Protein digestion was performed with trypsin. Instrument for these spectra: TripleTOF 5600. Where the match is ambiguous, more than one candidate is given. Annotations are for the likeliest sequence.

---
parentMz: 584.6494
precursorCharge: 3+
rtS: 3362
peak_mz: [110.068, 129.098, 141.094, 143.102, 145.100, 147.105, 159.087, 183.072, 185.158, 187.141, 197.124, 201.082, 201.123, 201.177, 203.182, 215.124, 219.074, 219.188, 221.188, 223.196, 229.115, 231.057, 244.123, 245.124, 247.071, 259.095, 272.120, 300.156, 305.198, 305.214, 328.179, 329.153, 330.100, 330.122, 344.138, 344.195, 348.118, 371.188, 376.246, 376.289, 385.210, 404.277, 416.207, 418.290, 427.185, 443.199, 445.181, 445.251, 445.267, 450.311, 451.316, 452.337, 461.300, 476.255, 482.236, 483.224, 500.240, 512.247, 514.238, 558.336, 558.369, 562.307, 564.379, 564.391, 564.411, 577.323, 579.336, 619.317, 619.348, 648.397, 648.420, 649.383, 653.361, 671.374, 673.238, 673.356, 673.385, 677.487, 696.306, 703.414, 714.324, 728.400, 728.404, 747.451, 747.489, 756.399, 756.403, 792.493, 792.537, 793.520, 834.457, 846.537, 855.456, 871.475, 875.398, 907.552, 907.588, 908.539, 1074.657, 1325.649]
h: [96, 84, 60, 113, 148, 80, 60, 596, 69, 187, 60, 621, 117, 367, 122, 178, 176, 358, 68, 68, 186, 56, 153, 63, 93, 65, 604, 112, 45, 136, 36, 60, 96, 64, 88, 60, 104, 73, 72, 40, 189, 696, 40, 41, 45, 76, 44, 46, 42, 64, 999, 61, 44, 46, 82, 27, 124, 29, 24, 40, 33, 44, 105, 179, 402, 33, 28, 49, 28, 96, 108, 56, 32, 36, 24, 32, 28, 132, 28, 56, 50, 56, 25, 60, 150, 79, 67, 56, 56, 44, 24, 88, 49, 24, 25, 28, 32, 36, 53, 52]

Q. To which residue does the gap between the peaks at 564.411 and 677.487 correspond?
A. Gap of 113.076 observed, consistent with residue mass 113.084 for leucine or isoleucine (L/I).

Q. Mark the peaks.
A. y1 (451.32), b3 (272.12), y2 (564.41), b4 (385.21), intact tag (305.21), y3 (677.49), b5 (500.24), internal ALD (300.16), b7-18 (714.32), y5-18^2 (445.27), y5 (907.55)

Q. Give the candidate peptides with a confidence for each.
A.
1. [Acetyl]-SAALDMTLDDIIK[iTRAQ8plex] (near certain)